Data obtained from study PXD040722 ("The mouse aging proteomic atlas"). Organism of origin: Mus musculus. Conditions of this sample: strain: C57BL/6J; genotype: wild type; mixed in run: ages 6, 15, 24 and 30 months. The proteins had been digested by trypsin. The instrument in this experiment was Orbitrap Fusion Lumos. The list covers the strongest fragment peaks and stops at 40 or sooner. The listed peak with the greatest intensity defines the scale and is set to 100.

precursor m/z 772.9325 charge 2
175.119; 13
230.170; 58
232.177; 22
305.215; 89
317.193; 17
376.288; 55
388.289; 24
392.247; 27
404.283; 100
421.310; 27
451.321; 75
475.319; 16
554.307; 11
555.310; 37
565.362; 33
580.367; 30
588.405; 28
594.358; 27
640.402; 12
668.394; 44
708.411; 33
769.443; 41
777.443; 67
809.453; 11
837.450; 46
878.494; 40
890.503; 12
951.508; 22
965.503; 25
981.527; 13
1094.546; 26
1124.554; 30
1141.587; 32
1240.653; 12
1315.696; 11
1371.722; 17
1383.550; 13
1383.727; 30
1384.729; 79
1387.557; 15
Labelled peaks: b1 404.283; tag ion 305.215; y1 451.321; a1 376.288; b4 837.450; y6 1141.587; y2 580.367; y6-NH3 1124.554; b2 594.358; b6 1094.546; b5 965.503; y5 951.508; a4 809.453
Candidate: [+304.2071]-VW[+3.9949]NEQEK[+304.2071]
Confidence in the match: 90%
Chemical formula: C56[13C]14H111N13[15N]4O21
Matched intensity: 43%
Backbone bonds with an ion: 5 of 6